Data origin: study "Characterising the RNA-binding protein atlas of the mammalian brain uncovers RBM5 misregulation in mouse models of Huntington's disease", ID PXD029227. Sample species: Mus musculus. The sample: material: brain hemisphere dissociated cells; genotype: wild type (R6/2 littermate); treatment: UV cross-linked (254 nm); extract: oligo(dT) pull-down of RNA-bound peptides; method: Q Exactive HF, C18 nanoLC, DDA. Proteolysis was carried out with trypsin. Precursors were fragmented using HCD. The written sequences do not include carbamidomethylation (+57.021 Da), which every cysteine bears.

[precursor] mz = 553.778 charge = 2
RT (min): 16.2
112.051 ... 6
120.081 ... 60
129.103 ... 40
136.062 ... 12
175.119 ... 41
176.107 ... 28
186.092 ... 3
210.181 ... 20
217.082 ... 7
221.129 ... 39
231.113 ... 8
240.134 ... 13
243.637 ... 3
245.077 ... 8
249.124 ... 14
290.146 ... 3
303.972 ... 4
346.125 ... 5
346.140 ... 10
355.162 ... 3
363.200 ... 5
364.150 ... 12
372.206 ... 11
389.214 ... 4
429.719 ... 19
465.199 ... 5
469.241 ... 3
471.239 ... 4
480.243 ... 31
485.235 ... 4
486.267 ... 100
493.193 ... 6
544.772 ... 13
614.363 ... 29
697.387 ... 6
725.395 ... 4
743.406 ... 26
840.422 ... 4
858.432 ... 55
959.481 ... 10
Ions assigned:
mz,ion
175.119,y1
290.146,y2
389.214,y3
486.267,y4
243.637,y4++
614.363,y5
743.406,y6
372.206,y6++
858.432,y7
429.719,y7++
959.481,y8
480.243,y8++
249.124,b2
364.150,b3
493.193,b4
469.241,y4-NH3
725.395,y6-H2O
363.200,y6-H2O++
840.422,y7-H2O
471.239,y8-H2O++
231.113,b2-H2O
346.140,b3-H2O
221.129,a2
465.199,a4
544.772,p-H2O++
217.082,int TD
245.077,int DE
346.125,int TDE
120.081,imm F
Sequences that fit:
#1 FTDEKPVDR	99%
PTMs: none | Chemical formula: C48H75N13O17 | Explained intensity: 80% | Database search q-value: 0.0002 | Protein match: Intracellular hyaluronan-binding protein 4 (Habp4, Q9JKS5) | Location: 166-174 | Taxon: Mus musculus | Precursor neutral mass: 1105.541 Da